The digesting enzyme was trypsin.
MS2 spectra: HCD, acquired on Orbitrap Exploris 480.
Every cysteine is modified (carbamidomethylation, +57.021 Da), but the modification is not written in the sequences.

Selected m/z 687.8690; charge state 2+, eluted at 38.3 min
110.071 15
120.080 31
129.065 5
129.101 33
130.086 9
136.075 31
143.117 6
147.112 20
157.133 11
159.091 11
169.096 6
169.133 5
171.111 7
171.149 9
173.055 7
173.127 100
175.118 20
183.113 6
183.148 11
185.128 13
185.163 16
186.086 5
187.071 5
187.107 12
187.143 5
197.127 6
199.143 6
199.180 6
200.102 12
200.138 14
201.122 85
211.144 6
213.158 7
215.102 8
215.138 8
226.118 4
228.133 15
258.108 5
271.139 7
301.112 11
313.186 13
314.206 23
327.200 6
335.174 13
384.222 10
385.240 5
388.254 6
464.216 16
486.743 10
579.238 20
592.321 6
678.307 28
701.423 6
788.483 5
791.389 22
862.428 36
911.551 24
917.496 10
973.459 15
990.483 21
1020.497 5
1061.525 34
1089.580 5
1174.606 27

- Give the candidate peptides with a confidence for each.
    TVLAQAIVDEGMK | 99%

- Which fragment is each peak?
  129.101 = y1-H2O, 130.086 = y1-NH3, 147.112 = y1, 157.133 = int. LA-CO, 173.127 = a2, 183.113 = b2-H2O, 185.128 = int. LA, 185.163 = int. VL-CO, 187.071 = int. EG, 187.107 = int. VD-CO, 200.102 = int. AQ, 201.122 = b2, 213.158 = int. VL, 215.102 = int. VD, 271.139 = int. AQA, 313.186 = int. LAQ, 314.206 = b3, 335.174 = y3, 384.222 = int. LAQA, 385.240 = b4, 464.216 = y4, 486.743 = y9-H2O^2, 579.238 = y5, 678.307 = y6, 791.389 = y7, 862.428 = y8, 973.459 = y9-NH3, 990.483 = y9, 1061.525 = y10, 1174.606 = y11

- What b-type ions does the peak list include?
  b2, b3 and b4.

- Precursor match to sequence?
  By calculation the m/z is 687.8685, which means an error of +0.7 ppm.

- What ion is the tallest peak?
  m/z 173.127 is due to a2, that is, the first 2 residues (TV), charge 1+, minus CO.